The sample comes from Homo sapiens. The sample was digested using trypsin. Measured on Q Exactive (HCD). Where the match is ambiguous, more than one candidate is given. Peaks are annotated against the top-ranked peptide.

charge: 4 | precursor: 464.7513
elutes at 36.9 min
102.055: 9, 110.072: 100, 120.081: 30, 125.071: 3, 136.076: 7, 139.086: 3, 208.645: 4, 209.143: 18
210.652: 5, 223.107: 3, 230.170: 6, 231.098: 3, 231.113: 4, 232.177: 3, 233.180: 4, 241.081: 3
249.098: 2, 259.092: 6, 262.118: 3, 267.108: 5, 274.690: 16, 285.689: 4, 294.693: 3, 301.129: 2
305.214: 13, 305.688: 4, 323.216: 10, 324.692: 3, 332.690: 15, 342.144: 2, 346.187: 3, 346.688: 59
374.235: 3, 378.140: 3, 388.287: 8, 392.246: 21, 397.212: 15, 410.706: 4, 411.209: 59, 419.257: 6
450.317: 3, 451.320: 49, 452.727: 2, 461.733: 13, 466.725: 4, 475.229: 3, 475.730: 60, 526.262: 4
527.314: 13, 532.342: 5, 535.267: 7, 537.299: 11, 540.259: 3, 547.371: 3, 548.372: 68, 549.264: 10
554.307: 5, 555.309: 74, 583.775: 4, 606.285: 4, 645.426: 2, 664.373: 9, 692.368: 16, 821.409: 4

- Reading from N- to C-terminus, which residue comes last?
  Lysine, K.

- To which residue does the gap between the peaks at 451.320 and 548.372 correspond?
  Observed difference: 97.052. Matching residue: proline (P). Residue mass: 97.053.

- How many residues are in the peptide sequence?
  10 residues.

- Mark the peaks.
  102.06 -> imm(E), 110.07 -> imm(H), 120.08 -> imm(F), 136.08 -> imm(Y), 231.10 -> internal EE-CO, 241.08 -> internal EE-H2O, 249.10 -> internal HE-H2O, 259.09 -> internal EE, 262.12 -> internal FN, 267.11 -> internal HE, 274.69 -> y2++, 301.13 -> internal YH, 305.21 -> whole tag, 323.22 -> y3++, 346.69 -> b3++, 392.25 -> b1, 411.21 -> b4++, 451.32 -> y1, 466.73 -> b5-H2O++, 475.73 -> b5++, 527.31 -> a2, 537.30 -> b2-H2O, 540.26 -> b6-H2O++, 548.37 -> y2, 549.26 -> b6++, 555.31 -> b2, 606.29 -> b7++, 645.43 -> y3, 664.37 -> a3, 692.37 -> b3, 821.41 -> b4

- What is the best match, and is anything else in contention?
  [TMTpro]-SYHEEFNPPK[TMTpro]
Certainty: 99%

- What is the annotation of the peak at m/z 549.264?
  The ion b6++ gives the peak at m/z 549.264; it corresponds to the first 6 residues (SYHEEF), charge 2+.

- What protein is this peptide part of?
  Adenylate kinase 2, mitochondrial (AK2, P54819), residues 151 to 160.